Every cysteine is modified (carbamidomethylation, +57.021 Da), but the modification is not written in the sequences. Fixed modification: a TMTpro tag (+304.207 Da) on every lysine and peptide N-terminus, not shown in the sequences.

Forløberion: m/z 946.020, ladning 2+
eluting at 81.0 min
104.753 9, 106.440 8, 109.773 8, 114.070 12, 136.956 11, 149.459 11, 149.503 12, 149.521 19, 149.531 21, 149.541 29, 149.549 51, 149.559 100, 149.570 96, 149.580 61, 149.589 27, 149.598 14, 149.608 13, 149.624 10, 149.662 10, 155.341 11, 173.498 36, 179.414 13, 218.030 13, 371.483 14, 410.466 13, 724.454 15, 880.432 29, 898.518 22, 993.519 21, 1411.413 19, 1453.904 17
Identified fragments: 724.454: y4, 898.518: y6 +SS, 880.432: b6, 993.519: b7 +I
Candidate: SSSEANISSSVSK
Chance of being right: 0.90
Other possibilities: none
Modified residues: only the fixed ones
Formula: C66[13C]14H137N17[15N]4O30
Monoisotopic mass: 1890.0191 Da
Matched intensity: 12%
From protein: CDKN2A-interacting protein (Cdkn2aip, Q8BI72)
Position in protein: 317-329
Observed mass: 1890.025 Da
Stretches of unproven order: S1-N6, S10-K13

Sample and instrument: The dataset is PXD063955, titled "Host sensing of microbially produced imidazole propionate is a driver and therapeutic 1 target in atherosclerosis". Source organism: Mus musculus. The proteins had been digested by trypsin. Recorded with HCD fragmentation (instrument: Orbitrap Fusion).